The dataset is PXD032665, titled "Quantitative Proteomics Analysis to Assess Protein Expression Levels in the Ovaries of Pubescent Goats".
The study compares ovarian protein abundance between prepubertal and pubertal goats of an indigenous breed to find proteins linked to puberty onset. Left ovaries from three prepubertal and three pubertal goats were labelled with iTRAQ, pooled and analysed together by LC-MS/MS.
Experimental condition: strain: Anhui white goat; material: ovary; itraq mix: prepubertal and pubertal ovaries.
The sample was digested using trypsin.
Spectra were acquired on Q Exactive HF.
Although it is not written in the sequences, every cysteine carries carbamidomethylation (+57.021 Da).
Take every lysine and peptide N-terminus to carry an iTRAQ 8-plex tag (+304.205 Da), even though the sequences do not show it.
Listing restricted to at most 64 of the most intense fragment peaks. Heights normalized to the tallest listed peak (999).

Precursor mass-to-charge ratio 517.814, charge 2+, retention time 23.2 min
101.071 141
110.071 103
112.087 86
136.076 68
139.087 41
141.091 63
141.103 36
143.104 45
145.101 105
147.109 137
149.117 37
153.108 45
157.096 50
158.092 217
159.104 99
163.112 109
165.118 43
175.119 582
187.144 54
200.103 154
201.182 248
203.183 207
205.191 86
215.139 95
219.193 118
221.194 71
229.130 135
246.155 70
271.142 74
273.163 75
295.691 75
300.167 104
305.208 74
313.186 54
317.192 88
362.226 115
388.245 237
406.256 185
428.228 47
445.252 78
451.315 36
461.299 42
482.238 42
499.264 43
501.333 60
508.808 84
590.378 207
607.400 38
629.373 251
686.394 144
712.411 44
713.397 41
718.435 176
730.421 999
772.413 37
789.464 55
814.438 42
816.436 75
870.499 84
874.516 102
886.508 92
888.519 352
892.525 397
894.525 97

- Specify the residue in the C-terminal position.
  Residue: arginine (R).

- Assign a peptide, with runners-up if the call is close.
  TLAQAAR [95%]

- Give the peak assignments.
  101.071 immonium Q, 112.087 immonium R-NH3, 158.092 y1-NH3, 175.119 y1, 229.130 y2-NH3, 246.155 y2, 300.167 y3-NH3, 313.186 int LAQ, 317.192 y3, 406.256 b1, 428.228 y4-NH3, 445.252 y4, 499.264 y5-NH3, 501.333 b2-H2O, 508.808 p-H2O^2, 590.378 b3, 629.373 y6, 718.435 b4, 789.464 b5

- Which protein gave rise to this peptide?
  Talin 2 (TLN2, A0A452FHY8), residues 1132 to 1138; number of other genes with the same peptide: 1.